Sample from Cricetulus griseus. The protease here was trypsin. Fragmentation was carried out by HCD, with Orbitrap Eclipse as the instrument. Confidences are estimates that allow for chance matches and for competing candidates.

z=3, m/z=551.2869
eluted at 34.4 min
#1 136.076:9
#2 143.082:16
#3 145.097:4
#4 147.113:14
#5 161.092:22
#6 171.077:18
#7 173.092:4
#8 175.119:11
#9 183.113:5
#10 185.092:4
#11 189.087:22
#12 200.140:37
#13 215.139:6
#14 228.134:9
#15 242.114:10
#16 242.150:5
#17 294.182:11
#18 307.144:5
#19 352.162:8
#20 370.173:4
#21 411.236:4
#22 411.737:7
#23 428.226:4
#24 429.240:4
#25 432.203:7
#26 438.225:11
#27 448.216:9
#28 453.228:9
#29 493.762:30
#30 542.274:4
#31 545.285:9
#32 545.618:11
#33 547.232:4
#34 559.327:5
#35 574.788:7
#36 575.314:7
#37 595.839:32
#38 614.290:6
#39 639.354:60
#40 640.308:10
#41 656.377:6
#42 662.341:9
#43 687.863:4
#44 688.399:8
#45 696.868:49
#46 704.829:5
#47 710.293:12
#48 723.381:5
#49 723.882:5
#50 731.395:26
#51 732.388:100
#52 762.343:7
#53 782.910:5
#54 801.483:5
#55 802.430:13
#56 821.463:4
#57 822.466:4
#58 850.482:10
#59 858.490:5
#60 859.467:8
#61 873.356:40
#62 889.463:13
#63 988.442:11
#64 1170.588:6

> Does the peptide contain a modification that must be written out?
Modifications to report: none.

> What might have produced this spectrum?
STADSPSRPPPPPAFK (confidence 0.99)

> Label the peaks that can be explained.
| m/z | ion |
|---|---|
| 145.097 | int. TA-CO |
| 147.113 | y1 |
| 161.092 | a2 |
| 171.077 | b2-H2O |
| 173.092 | int. TA |
| 183.113 | y3²⁺ |
| 185.092 | int. SP |
| 189.087 | b2 |
| 242.114 | b3-H2O |
| 294.182 | y2 |
| 428.226 | int. SPSR |
| 545.285 | prec-H2O³⁺ |
| 545.618 | prec-H2O³⁺ iso1 |
| 559.327 | y5 |
| 595.839 | y11²⁺ |
| 639.354 | y12²⁺ |
| 656.377 | y6 |
| 687.863 | y13-H2O²⁺ |
| 696.868 | y13²⁺ |
| 723.381 | y14-H2O²⁺ |
| 723.882 | y14-H2O²⁺ iso1 |
| 732.388 | y14²⁺ |
| 782.910 | y15²⁺ |
| 850.482 | y8 |

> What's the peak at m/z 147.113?
The signal at m/z 147.113 corresponds to y1, namely the last residue (K), charge 1+.